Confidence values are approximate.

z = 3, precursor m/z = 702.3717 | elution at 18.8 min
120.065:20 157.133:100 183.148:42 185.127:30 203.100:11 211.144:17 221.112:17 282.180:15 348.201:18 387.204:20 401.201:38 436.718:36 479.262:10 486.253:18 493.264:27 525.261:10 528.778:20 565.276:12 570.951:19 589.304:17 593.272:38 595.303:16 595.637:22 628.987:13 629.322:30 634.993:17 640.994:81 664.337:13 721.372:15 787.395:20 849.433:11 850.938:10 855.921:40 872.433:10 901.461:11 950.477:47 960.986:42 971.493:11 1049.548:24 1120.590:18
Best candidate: ALPIHTSAGHAVTQKPSSTTT (confident)
Molecular formula: C90H149N27O31
Precursor mass error: +0.9 ppm
Backbone bonds with an ion: 13 of 20
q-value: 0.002
Organism: Caenorhabditis elegans
Observed mass: 2104.093 Da
Stretches of unproven order: A1-L2, T6-G9, P16-T19
Matched peaks: 120.065 (y1+) | 221.112 (y2+) | 593.272 (y6+) | 721.372 (y7+) | 849.433 (y8+) | 950.477 (y9+) | 1049.548 (y10+) | 1120.590 (y11+) | 629.322 (y12++) | 787.395 (y16++) | 855.921 (y17++) | 960.986 (y19++) | 640.994 (y19+++) | 185.127 (b2+) | 282.180 (b3+) | 493.264 (b10++) | 528.778 (b11++) | 203.100 (y2-H2O+) | 157.133 (a2+) | 183.148 (int LP-CO) | 211.144 (int LP) | 348.201 (int PIH)

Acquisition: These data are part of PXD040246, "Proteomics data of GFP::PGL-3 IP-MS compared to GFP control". Sampled organism(s): Caenorhabditis elegans. The sample: material: embryos; treatment: heat stress (26 °C); extract: GFP-Trap immunoprecipitation. The enzyme used for digestion was trypsin. Instrument used: Orbitrap Exploris 480. Fragmentation used: HCD.